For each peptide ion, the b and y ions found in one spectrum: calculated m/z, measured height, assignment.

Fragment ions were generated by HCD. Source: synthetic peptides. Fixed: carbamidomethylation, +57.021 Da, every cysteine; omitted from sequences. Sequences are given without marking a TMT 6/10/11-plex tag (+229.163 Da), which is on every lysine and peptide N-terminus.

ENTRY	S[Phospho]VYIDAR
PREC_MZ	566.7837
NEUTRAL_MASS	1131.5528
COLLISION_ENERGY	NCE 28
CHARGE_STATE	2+
• 175.119 <5> y1
• 246.156 <100> y2
• 361.183 <2> y3
• 397.169 <5> b1
• 474.267 <2> y4
• 637.330 <2> y5
• 659.300 <3> b3
• 736.399 <2> y6
• 772.384 <3> b4
• 887.411 <28> b5

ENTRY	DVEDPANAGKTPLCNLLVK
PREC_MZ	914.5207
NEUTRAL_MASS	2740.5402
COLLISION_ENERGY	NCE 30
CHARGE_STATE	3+
• 345.197 <23> b1
• 376.276 <43> y1
• 444.266 <10> b2
• 475.344 <19> y2
• 573.308 <14> b3
• 588.428 <15> y3
• 593.365 <4> y8²⁺
• 643.889 <2> y9²⁺
• 688.335 <100> b4
• 701.512 <5> y4
• 728.396 <26> b10²⁺
• 778.920 <39> b11²⁺
• 785.388 <1> b5
• 815.555 <6> y5
• 822.518 <4> y10²⁺
• 851.029 <10> y11²⁺
• 856.425 <4> b6
• 883.988 <9> b13²⁺
• 886.547 <8> y12²⁺
• 943.569 <5> y13²⁺
• 964.003 <3> b14²⁺
• 970.468 <5> b7
• 975.586 <6> y6
• 979.087 <1> y14²⁺
• 1021.025 <7> b15²⁺
• 1027.613 <64> y15²⁺
• 1041.505 <3> b8
• 1077.567 <7> b16²⁺
• 1085.127 <5> y16²⁺
• 1088.670 <1> y7
• 1098.526 <1> b9
• 1134.109 <7> b17²⁺
• 1149.648 <4> y17²⁺
• 1183.643 <7> b18²⁺
• 1185.723 <17> y8
• 1199.182 <4> y18²⁺
• 1286.770 <5> y9

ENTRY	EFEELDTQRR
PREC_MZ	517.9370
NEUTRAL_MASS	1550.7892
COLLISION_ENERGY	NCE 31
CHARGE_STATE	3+
• 175.119 <14> y1
• 230.143 <2> y3²⁺
• 280.667 <100> y4²⁺
• 331.220 <2> y2
• 338.180 <4> y5²⁺
• 359.213 <6> b1
• 394.722 <43> y6²⁺
• 459.244 <19> y7²⁺
• 506.281 <12> b2
• 523.765 <1> y8²⁺
• 560.326 <4> y4
• 597.299 <9> y9²⁺
• 635.324 <24> b3
• 675.353 <5> y5
• 689.346 <16> b9²⁺
• 764.366 <40> b4
• 877.450 <3> b5
• 992.477 <31> b6

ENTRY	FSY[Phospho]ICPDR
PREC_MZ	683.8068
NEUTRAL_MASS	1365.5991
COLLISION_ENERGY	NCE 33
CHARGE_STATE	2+
• 175.119 <100> y1
• 377.239 <27> b1
• 387.199 <31> y3
• 464.271 <8> b2
• 547.229 <8> y4
• 660.313 <9> y5
• 707.300 <17> b3
• 820.384 <25> b4
• 903.343 <5> y6
• 980.415 <42> b5
• 990.375 <24> y7
• 1192.495 <47> b7

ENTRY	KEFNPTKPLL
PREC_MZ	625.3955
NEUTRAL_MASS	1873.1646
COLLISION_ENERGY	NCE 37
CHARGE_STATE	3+
• 245.186 <6> y2
• 294.218 <5> b1²⁺
• 342.239 <27> y3
• 358.739 <44> b2²⁺
• 432.273 <31> b3²⁺
• 449.302 <6> y6²⁺
• 489.295 <100> b4²⁺
• 537.821 <11> b5²⁺
• 587.428 <5> b1
• 588.345 <31> b6²⁺
• 699.497 <19> y4
• 716.471 <8> b2
• 766.974 <23> b7²⁺
• 800.544 <7> y5
• 863.539 <5> b3
• 897.597 <39> y6
• 977.582 <23> b4
• 1011.640 <7> y7
• 1158.708 <6> y8
• 1175.682 <5> b6
• 1287.751 <5> y9

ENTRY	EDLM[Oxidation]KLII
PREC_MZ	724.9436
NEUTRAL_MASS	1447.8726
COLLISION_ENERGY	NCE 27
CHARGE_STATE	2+
• 359.213 <7> b1
• 474.240 <20> b2
• 546.312 <8> b5²⁺
• 587.324 <3> b3
• 602.854 <36> b6²⁺
• 659.396 <100> b7²⁺
• 715.528 <3> y4
• 734.359 <2> b4
• 862.563 <2> y5
• 975.647 <7> y6
• 1090.674 <3> y7

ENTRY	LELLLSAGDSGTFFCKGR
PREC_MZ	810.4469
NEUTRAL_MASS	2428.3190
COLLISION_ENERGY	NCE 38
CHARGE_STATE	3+
• 175.119 <13> y1
• 232.140 <7> y2
• 295.203 <2> y3²⁺
• 343.254 <34> b1
• 375.218 <2> y4²⁺
• 448.752 <4> y5²⁺
• 472.297 <64> b2
• 522.287 <7> y6²⁺
• 572.810 <5> y7²⁺
• 585.381 <51> b3
• 589.398 <3> y3
• 601.321 <7> y8²⁺
• 644.837 <100> y9²⁺
• 698.465 <61> b4
• 702.351 <3> y10²⁺
• 730.861 <7> y11²⁺
• 749.429 <5> y4
• 766.380 <7> y12²⁺
• 809.896 <21> y13²⁺
• 866.438 <17> y14²⁺
• 896.497 <7> y5
• 898.581 <15> b6
• 922.980 <14> y15²⁺
• 969.618 <3> b7
• 979.522 <9> y16²⁺
• 1043.566 <5> y6
• 1044.043 <7> y17²⁺
• 1128.111 <5> b17²⁺
• 1141.667 <16> b9
• 1144.614 <3> y7
• 1201.635 <4> y8
• 1228.699 <3> b10
• 1288.667 <9> y9
• 1460.715 <4> y11
• 1531.752 <2> y12
• 1618.785 <8> y13

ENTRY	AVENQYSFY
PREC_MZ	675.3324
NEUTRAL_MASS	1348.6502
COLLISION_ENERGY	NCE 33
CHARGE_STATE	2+
• 182.081 <15> y1
• 301.207 <7> b1
• 329.150 <32> y2
• 400.276 <36> b2
• 529.318 <38> b3
• 643.361 <36> b4
• 771.420 <100> b5
• 934.483 <27> b6
• 1021.515 <29> b7
• 1168.584 <3> b8

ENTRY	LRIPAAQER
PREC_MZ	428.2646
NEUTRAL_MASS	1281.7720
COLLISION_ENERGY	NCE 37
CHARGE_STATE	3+
• 175.119 <71> y1
• 250.181 <100> b2²⁺
• 304.162 <8> y2
• 306.723 <5> b3²⁺
• 336.177 <23> y6²⁺
• 343.254 <23> b1
• 355.250 <4> b4²⁺
• 390.768 <20> b5²⁺
• 426.287 <32> b6²⁺
• 432.220 <15> y3
• 470.770 <5> y8²⁺
• 490.316 <30> b7²⁺
• 499.355 <6> b2
• 503.257 <53> y4
• 554.837 <21> b8²⁺
• 574.294 <56> y5
• 671.347 <93> y6
• 780.529 <3> b5
• 784.431 <13> y7
• 851.566 <6> b6
• 979.625 <1> b7